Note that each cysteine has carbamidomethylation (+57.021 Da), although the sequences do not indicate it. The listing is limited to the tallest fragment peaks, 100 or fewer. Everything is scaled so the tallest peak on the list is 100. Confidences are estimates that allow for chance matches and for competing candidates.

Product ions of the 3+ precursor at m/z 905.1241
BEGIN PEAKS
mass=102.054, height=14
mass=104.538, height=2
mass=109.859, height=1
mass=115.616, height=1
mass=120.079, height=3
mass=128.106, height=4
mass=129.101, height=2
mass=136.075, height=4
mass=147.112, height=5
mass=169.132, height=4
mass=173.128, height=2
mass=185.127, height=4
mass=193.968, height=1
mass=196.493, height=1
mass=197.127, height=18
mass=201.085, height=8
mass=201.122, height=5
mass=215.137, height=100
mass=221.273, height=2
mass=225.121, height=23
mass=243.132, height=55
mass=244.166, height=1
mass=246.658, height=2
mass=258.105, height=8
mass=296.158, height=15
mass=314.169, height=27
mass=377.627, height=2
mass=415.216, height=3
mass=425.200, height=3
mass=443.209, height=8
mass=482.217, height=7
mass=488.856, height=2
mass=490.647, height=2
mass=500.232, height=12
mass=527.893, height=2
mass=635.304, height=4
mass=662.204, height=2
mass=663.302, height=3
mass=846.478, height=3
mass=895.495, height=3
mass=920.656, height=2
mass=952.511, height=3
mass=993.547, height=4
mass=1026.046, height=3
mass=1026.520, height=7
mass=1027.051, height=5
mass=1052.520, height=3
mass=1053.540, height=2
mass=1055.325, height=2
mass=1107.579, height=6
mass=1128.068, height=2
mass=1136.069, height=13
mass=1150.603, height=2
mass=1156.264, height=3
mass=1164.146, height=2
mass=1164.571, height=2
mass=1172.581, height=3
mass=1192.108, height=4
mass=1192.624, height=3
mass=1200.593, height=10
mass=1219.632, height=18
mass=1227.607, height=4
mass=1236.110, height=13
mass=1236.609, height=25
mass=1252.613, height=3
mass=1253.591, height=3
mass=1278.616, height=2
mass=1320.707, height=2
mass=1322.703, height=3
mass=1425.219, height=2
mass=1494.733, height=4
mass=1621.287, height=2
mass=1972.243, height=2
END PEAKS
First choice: [+42.0106]-SLAEGYFDAAGRLTPEFSQRLTNK
P(correct): 90%
Modifications: acetylation on the N-terminus
Monoisotopic mass: 2712.3507 Da
Mass error: -0.1 ppm
Protein: Glutathione S-transferase LANCL1 (LANCL1, O43813)
Protein positions: 16-39
Neutral mass: 2712.350 Da
Order not fixed by the main ion series: S1-L2, D8-L13, P15-E16, S18-N23
Ion assignments:
a2	215.137
b2	243.132
b3	314.169
y22^2 M+1	1236.609
b2-H2O	225.121
y10	1219.632
b3-H2O	296.158
a1	102.054
y20^2	1136.069
y22^2	1236.110
b5	500.232
y21^2	1200.593
int. AE	201.085
b4	443.209
int. AEG	258.105
b5-H2O	482.217
y19^2	1107.579
y1	147.112
y8	993.547
y21-NH3^2	1192.108
b14	1494.733
Y immonium	136.075
int. LA	185.127
a6	635.304
y22-NH3^2	1227.607
y18^2	1026.046
y17^2	952.511
b4-H2O	425.200
y7	846.478
a4	415.216
b6	663.302
F immonium	120.079
y11	1320.707
y1-H2O	129.101

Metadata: Biological source: Homo sapiens. Digestion: trypsin. MS2 fragmentation method: HCD.